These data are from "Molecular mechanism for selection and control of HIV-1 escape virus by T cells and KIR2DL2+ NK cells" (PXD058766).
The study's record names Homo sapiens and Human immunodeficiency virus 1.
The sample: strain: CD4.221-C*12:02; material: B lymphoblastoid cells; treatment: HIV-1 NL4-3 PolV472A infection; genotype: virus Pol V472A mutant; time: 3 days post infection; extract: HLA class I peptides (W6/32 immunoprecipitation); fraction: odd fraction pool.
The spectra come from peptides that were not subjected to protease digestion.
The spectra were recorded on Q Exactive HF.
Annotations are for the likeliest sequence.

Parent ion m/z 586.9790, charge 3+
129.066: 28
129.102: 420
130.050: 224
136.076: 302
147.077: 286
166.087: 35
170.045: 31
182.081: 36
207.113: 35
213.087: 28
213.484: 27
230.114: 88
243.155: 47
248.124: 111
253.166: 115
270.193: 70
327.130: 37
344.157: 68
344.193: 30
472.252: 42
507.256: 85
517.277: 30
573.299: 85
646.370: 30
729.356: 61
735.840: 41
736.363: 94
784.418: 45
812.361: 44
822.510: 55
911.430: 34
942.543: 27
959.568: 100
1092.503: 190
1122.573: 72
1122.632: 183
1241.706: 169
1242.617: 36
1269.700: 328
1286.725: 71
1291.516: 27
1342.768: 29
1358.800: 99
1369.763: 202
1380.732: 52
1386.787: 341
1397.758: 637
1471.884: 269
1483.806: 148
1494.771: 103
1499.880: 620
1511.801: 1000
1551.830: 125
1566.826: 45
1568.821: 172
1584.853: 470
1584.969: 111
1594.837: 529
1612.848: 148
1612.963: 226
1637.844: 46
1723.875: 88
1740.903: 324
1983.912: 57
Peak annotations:
* 147.077 = y(1)+
* 248.124 = y(2)+
* 270.193 = b(2)+
* 822.510 = b(6)+
* 959.568 = b(7)+
* 1122.632 = b(8)+
* 1269.700 = b(9)+
* 1397.758 = b(10)+
* 1511.801 = b(11)+
* 1612.848 = b(12)+
* 129.066 = y(1)-H2O+
* 130.050 = y(1)-NH3+
* 230.114 = y(2)-H2O+
* 344.157 = y(3)-H2O+
* 736.363 = y(11)-H2O++
* 253.166 = b(2)-NH3+
* 942.543 = b(7)-NH3+
* 1380.732 = b(10)-NH3+
* 1494.771 = b(11)-NH3+
* 1594.837 = b(12)-H2O+
* 1241.706 = a(9)+
* 1369.763 = a(10)+
* 1483.806 = a(11)+
* 1584.853 = a(12)+
* 136.076 = Imm-Y
Ranked matches:
1) IRPLWRHYFQNTQ (secure, 99%)
PTMs: none | Precursor error: +2.1 ppm | Matched intensity: 57% | Cleavages seen: 8 of 12 | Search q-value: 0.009 | Observed mass: 1757.915 Da | Residues the ladder does not order: I1-R2, P3-R6